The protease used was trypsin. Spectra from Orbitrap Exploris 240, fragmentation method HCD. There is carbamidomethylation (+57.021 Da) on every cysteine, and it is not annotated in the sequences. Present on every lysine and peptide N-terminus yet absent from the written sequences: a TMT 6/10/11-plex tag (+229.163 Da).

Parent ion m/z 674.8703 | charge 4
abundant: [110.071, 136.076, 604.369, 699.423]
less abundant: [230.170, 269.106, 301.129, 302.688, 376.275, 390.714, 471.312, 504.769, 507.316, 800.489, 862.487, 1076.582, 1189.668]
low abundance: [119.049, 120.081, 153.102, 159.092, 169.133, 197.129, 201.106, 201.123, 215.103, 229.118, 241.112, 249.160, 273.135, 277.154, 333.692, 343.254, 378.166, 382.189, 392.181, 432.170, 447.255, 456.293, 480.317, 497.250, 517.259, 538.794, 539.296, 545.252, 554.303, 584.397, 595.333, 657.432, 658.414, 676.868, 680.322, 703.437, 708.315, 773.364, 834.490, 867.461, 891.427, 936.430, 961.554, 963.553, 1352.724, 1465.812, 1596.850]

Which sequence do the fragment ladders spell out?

Given a precursor m/z of 674.8703 and a charge of 4+, the neutral mass equals 2695.452 Da.

y series (read from the C-terminus; start 19.018, water plus a proton):
y1 376.275: +357.257 = K(+229.16)
y2 507.316: +131.041 = M
y3 604.369: +97.053 = P
y4 703.437: +99.068 = V
y5 800.489: +97.052 = P
y6 963.553: +163.064 = Y
Gap between the last y ion and the whole peptide (MH+): 1732.91 = unidentified residues

b series | from N-terminus | start H+ (1.007):
b1 343.254: +342.247 = L/I with the terminal +229.16
b2 471.312: +128.058 = Q
b3 584.397: +113.085 = L/I
b4 699.423: +115.026 = D
b5 862.487: +163.064 = Y
b6 961.554: +99.067 = V
b7 1076.582: +115.028 = D
b8 1189.668: +113.086 = L/I
b9 1352.724: +163.056 = Y
b10 1465.812: +113.088 = L/I
b11 1596.850: +131.038 = M

From b 1596.850, y 963.553 and the neutral mass: 137.06 = H

The match is the peptide LQLDYVDLYIMHYPVPMK. Its calculated mass is 2695.452 Da. The masses do not tell L from I, so that choice is not read from the ladders.

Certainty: confident, 99%
Annotated peaks:
m/z 376.275: y1
m/z 507.316: y2
m/z 604.369: y3
m/z 302.688: y3++
m/z 703.437: y4
m/z 800.489: y5
m/z 963.553: y6
m/z 343.254: b1
m/z 471.312: b2
m/z 584.397: b3
m/z 699.423: b4
m/z 862.487: b5
m/z 961.554: b6
m/z 1076.582: b7
m/z 1189.668: b8
m/z 1352.724: b9
m/z 1465.812: b10
m/z 1596.850: b11
m/z 867.461: b12++
m/z 834.490: a5
m/z 169.133: internal PV-CO
m/z 197.129: internal PV
m/z 201.123: internal LD-CO
m/z 215.103: internal VD
m/z 229.118: internal LD
m/z 241.112: internal MH-CO
m/z 249.160: internal LY-CO
m/z 269.106: internal MH
m/z 273.135: internal HY-CO
m/z 277.154: internal LY
m/z 301.129: internal HY
m/z 378.166: internal DYV
m/z 382.189: internal IMH
m/z 392.181: internal LDY
m/z 432.170: internal MHY
m/z 497.250: internal HYPV
m/z 545.252: internal YIMH
m/z 110.071: immonium H
m/z 136.076: immonium Y
m/z 230.170: whole tag